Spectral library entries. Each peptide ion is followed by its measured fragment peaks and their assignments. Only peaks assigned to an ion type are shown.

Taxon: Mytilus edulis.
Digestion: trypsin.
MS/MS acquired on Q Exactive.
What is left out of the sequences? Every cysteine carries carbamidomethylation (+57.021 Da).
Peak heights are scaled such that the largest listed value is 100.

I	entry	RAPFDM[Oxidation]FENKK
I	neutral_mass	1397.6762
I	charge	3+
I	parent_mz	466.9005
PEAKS
102.055 <12> E immonium, 120.081 <100> F immonium, 129.102 <56> y(1)-18, 130.086 <25> y(1)-17, 147.112 <27> y(1), 228.146 <26> b(2), 444.270 <10> a(4), 445.566 <7> precursor-64^3
472.266 <15> b(4), 587.293 <37> b(5)
Estimated probability: 99%

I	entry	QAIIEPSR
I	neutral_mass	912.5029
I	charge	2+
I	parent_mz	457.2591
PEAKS
70.065 <10> P immonium, 84.045 <6> E-18 immonium, 86.097 <100> L/I immonium, 101.071 <6> a(1), 102.055 <3> E immonium, 112.087 <2> R-17 immonium, 158.092 <2> y(1)-17, 172.107 <9> a(2)
175.118 <10> y(1), 182.092 <24> b(2)-18, 183.076 <3> b(2)-17, 200.102 <9> b(2), 215.138 <6> int. IE-28, 243.134 <3> int. IE, 245.123 <2> y(2)-17, 262.151 <2> y(2)
295.175 <7> b(3)-18, 296.159 <4> b(3)-17, 313.186 <4> b(3), 341.193 <2> y(3)-18, 342.176 <8> y(3)-17, 359.202 <39> y(3), 448.252 <17> precursor-18^2, 470.234 <6> y(4)-18
488.245 <26> y(4), 601.328 <35> y(5), 714.413 <22> y(6), 785.450 <5> y(7)
Estimated probability: 99%

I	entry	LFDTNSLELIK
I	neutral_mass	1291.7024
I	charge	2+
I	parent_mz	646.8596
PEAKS
120.081 <100> F immonium, 129.102 <10> y(1)-18, 130.086 <8> y(1)-17, 147.113 <15> y(1), 173.128 <3> int. SL-28, 201.122 <4> int. SL, 215.139 <3> int. LE-28, 216.098 <4> int. TN
233.165 <65> a(2), 235.107 <9> int. FD-28, 243.133 <6> int. LE, 260.196 <7> y(2), 261.159 <13> b(2), 263.102 <6> int. FD, 330.166 <7> int. SLE, 373.280 <10> y(3)
376.186 <5> b(3), 418.156 <6> int. DTNS, 443.247 <3> int. SLEL, 444.205 <5> int. NSLE, 502.323 <11> y(4), 615.404 <6> y(5), 702.438 <11> y(6), 816.479 <11> y(7)
917.529 <20> y(8), 1014.542 <5> y(9)-18, 1015.534 <5> y(9)-17, 1032.555 <44> y(9), 1179.624 <14> y(10)
Estimated probability: 99%

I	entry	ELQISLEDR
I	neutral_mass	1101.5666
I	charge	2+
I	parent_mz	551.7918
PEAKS
84.045 <31> E-18 immonium, 86.096 <100> L/I immonium, 101.071 <33> Q immonium, 102.055 <10> a(1), 112.087 <3> R-17 immonium, 158.092 <3> y(1)-17, 175.118 <31> y(1), 215.138 <34> a(2)
225.122 <13> b(2)-18, 242.149 <6> int. LQ, 243.133 <7> b(2), 290.145 <11> y(2), 353.181 <21> b(3)-18, 371.191 <3> b(3), 419.187 <9> y(3), 421.720 <11> y(7)-18^2
532.273 <10> y(4), 619.303 <52> y(5), 732.385 <33> y(6), 842.430 <3> y(7)-18, 843.418 <10> y(7)-17, 860.437 <23> y(7)
Estimated probability: 99%

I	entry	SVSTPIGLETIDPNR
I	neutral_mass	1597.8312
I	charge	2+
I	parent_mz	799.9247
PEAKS
159.112 <35> a(2), 175.118 <20> y(1), 187.107 <22> b(2), 256.129 <14> b(3)-18, 268.165 <8> int. PIG, 357.175 <8> b(4)-18, 386.213 <100> y(3), 612.830 <9> y(11)^2
715.371 <19> y(6), 957.490 <7> y(8), 1014.526 <53> y(9), 1127.607 <16> y(10), 1128.618 <21> y(10) 13C, 1224.654 <72> y(11), 1225.661 <94> y(11) 13C
Estimated probability: 99%